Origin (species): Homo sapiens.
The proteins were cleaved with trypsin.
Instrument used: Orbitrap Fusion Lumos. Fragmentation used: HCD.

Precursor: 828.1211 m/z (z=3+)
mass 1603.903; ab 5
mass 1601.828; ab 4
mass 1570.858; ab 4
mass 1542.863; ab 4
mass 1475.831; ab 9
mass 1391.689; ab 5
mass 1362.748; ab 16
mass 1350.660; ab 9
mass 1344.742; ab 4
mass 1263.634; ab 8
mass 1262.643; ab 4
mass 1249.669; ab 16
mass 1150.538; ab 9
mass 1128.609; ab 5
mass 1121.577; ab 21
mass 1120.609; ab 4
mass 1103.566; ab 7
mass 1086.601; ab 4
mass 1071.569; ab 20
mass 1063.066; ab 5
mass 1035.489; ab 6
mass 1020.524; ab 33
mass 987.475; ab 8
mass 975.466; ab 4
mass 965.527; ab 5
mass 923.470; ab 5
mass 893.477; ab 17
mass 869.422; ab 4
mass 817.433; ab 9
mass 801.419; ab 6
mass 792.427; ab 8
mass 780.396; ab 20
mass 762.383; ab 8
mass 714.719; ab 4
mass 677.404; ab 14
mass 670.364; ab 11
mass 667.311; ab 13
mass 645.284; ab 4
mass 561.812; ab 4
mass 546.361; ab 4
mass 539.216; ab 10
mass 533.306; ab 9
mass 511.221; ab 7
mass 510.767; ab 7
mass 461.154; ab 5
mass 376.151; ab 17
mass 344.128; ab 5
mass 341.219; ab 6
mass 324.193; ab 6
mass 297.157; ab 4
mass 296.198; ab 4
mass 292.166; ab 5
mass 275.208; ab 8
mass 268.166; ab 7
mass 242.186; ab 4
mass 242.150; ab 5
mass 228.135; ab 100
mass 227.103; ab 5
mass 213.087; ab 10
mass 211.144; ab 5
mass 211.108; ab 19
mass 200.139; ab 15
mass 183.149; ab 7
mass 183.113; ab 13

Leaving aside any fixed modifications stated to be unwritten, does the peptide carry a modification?
No modifications to list.

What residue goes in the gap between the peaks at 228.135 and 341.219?
Gap: 113.084 | Match: leucine or isoleucine (L/I) | Residue mass: 113.084

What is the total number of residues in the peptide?
A total of 21 residues.

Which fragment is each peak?
internal-LP-CO = 183.149 | a2 = 200.139 | b2-NH3 = 211.108 | internal-LP = 211.144 | internal-PD = 213.087 | b2 = 228.135 | internal-KI = 242.186 | y2 = 275.208 | internal-YK = 292.166 | b3-NH3 = 324.193 | b3 = 341.219 | internal-PMD = 344.128 | internal-PDY = 376.151 | y9++ = 510.767 | internal-PDYY = 539.216 | y5 = 546.361 | internal-PDYYK = 667.311 | y6 = 677.404 | y18+++ = 714.719 | internal-PDYYKI = 780.396 | y7 = 792.427 | y8 = 923.470 | y16++ = 965.527 | y9 = 1020.524 | y18-NH3++ = 1063.066 | y18++ = 1071.569 | b9-NH3 = 1103.566 | b9 = 1120.609 | y10 = 1121.577 | y11 = 1249.669 | b11-NH3 = 1344.742 | y12 = 1362.748 | y13 = 1475.831 | b13-NH3 = 1542.863

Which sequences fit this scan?
LNLPDYYKIIKTPMDMGTIKK
Posterior probability: 99%
Further peaks fit a co-eluting peptide: LNSVQSSERPLFLVHPIEGSTTVFHSLASR (4+, m/z 827.94): y5 = 533.306 | y6 = 670.364 | y7 = 817.433 | y12 = 1262.643 | y13 = 1391.689 | b14 = 1570.858 | y15 = 1601.828